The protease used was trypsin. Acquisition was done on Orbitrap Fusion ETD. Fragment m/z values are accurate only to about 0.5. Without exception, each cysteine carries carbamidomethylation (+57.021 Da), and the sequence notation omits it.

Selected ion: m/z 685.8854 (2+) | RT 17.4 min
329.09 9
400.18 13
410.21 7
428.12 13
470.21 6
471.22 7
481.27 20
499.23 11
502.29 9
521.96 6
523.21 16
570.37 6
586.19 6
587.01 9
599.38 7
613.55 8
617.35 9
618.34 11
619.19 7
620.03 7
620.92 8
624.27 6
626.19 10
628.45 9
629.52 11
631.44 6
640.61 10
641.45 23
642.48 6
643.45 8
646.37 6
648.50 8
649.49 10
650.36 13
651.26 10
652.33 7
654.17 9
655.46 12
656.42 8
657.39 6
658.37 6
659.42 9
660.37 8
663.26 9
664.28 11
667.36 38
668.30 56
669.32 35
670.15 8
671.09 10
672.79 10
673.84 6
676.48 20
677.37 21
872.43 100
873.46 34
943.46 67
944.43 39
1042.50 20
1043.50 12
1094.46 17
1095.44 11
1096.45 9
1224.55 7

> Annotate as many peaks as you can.
  502.29 y4
  617.35 y5 +D
  872.43 y8 +PAS
  943.46 y9 +A
  1042.50 y10 +V
  521.96 y10^2
  329.09 b4
  428.12 b5 +V
  499.23 b6 +A
  667.36 b8 +PA
  1224.55 b13
  599.38 y5-H2O
  410.21 b5-H2O
  481.27 b6-H2O
  400.18 a5
  471.22 a6
  873.46 y8 M+1
  944.43 y9 M+1
  1043.50 y10 M+1

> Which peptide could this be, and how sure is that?
  GSALVAPASDKVQK: firm

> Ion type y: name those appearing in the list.
y4, y5, y8, y9 and y10.

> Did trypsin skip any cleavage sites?
1; cleavage was missed after K11.

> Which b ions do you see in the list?
b4, b5, b6, b8 and b13.